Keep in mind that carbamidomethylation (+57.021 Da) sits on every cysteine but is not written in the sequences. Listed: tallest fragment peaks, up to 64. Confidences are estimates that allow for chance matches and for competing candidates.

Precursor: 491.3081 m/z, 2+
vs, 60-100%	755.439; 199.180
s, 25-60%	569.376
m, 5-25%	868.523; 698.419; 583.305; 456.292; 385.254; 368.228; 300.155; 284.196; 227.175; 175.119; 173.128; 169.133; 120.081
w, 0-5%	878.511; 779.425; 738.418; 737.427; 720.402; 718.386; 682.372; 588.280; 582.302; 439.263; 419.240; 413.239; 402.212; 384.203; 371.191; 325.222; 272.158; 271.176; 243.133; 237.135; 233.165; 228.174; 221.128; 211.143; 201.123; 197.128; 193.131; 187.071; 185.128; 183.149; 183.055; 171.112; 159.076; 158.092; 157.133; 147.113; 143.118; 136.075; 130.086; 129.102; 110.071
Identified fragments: {"y1 +R": 175.119, "y3 +PL": 385.254, "y4 +A": 456.292, "y5 +L": 569.376, "y6 +E": 698.419, "y7 +G": 755.439, "y8 +L": 868.523, "b2 +LL": 227.175, "b3 +G": 284.196, "b4 +E": 413.239, "y1-NH3": 158.092, "y2-NH3": 271.176, "y3-NH3": 368.228, "y4-NH3": 439.263, "y7-H2O": 737.427, "y7-NH3": 738.418, "a2": 199.180, "int. LG-CO": 143.118, "int. LA-CO": 157.133, "int. GE-CO": 159.076, "int. LG": 171.112, "int. PL-CO": 183.149, "int. LA": 185.128, "int. GE": 187.071, "int. PL": 211.143, "int. EL": 243.133, "int. LGE": 300.155, "int. GELA": 371.191}
First choice: LLGELAPLR
Assignment confidence: near certain, 99%
Modifications: none
Bond coverage: 7 of 8
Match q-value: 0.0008

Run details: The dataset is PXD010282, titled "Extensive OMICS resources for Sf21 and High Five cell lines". The study covers Spodoptera frugiperda and Trichoplusia ni. Recorded for this sample: strain: Sf21; material: cells; extract: tryptic peptides, high pH reversed-phase prefractionated; method: MaxQuant Andromeda peak list, HCD FTMS. Enzymatic digestion was performed using trypsin. Note that fragments of known charge are reported as if singly charged.